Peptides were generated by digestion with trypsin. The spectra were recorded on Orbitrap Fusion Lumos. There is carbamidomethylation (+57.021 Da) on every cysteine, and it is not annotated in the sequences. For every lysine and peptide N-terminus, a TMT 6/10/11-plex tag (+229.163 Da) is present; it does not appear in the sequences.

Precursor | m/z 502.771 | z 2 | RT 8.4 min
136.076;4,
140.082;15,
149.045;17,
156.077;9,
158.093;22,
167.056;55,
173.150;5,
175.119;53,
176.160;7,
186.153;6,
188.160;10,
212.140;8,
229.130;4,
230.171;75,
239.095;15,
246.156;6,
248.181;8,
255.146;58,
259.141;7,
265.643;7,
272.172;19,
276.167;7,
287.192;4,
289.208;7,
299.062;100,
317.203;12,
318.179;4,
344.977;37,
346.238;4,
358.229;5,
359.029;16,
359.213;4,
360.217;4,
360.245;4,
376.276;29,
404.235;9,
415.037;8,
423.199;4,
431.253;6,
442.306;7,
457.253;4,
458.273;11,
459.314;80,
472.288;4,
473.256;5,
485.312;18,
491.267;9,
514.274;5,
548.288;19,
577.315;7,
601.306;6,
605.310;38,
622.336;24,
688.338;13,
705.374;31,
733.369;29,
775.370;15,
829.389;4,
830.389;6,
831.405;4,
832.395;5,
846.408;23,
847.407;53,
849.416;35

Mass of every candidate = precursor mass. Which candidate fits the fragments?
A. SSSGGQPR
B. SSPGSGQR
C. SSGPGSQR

A = SSSGGQPR.

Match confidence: almost certain, 99%
Interpreted peaks:
175.119: y1
272.172: y2
457.253: y4
229.130: y4^2
514.274: y5
601.306: y6
688.338: y7
317.203: b1
404.235: b2
491.267: b3
548.288: b4
605.310: b5
733.369: b6
158.093: y1-17
255.146: y2-17
473.256: b3-18
289.208: a1
577.315: a5
705.374: a6
230.171: cleaved tag